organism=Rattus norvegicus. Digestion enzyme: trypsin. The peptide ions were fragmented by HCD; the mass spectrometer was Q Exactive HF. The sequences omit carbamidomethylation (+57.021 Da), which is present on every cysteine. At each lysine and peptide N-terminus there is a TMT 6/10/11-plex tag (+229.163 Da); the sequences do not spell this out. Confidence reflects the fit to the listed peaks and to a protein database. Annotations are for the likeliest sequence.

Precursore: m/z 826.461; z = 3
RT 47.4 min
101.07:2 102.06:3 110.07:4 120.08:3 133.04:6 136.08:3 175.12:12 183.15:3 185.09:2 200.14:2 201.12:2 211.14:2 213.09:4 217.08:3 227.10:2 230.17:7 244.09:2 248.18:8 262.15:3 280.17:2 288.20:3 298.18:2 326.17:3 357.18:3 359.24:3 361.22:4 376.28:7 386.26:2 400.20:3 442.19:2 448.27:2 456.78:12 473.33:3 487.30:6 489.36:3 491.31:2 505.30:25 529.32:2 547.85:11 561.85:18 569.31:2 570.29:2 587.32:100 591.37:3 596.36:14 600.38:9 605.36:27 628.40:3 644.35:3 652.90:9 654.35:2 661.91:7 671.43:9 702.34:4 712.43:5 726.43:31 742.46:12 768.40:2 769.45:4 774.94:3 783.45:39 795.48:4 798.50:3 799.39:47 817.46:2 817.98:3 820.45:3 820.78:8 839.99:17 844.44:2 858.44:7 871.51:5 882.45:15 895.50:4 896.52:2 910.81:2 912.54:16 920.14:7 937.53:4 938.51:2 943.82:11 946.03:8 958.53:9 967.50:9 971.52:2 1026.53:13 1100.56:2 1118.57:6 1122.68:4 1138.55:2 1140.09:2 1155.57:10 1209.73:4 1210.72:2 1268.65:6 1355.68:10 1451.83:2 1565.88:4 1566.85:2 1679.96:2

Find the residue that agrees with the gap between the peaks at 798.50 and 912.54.
A residue mass of 114.04, that of asparagine (N), matches the observed gap of 114.04.

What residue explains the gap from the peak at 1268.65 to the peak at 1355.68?
The difference is 87.03, which corresponds to serine (S), residue mass 87.03.

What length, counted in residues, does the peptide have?
The peptide has 20 residues.

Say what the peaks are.
175.12 = y(1); 262.15 = y(2); 361.22 = y(3); 587.32 = y(5); 702.34 = y(6); 799.39 = y(7); 400.20 = y(7) 2+; 1026.53 = y(9); 1155.57 = y(10); 1268.65 = y(11); 1355.68 = y(12); 628.40 = b(3); 798.50 = b(5); 912.54 = b(6); 456.78 = b(6) 2+; 505.30 = b(7) 2+; 1122.68 = b(8); 561.85 = b(8) 2+; 1209.73 = b(9); 605.36 = b(9) 2+; 661.91 = b(10) 2+; 1451.83 = b(11); 726.43 = b(11) 2+; 1565.88 = b(12); 783.45 = b(12) 2+; 839.99 = b(13) 2+; 946.03 = b(15) 2+; 569.31 = y(5)-H2O; 570.29 = y(5)-NH3; 1138.55 = y(10)-NH3; 448.27 = b(6)-NH3 2+; 596.36 = b(9)-H2O 2+; 652.90 = b(10)-H2O 2+; 774.94 = b(12)-NH3 2+; 937.53 = b(15)-NH3 2+; 820.45 = precursor-H2O 3+; 820.78 = precursor-NH3 3+; 183.15 = int(PL-CO); 185.09 = int(PD-CO); 201.12 = int(LS); 211.14 = int(PL); 213.09 = int(PD); 227.10 = int(PE); 244.09 = int(EN); 280.17 = int(PLS-H2O); 298.18 = int(PLS); 326.17 = int(LPD); 357.18 = int(LEN); 654.35 = int(PLSLEN); 102.06 = imm(E); 230.17 = whole tag

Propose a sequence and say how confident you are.
RLEGLNPLSLENLPDPEVSR - 0.99

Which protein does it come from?
Coiled-coil domain-containing protein 86 (Ccdc86, Q5XIB5), residues 10 to 29.

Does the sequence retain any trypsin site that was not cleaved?
1, on the C-terminal side of R1.

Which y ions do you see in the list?
y1, y2, y3, y5, y6, y7, y9, y10, y11 and y12.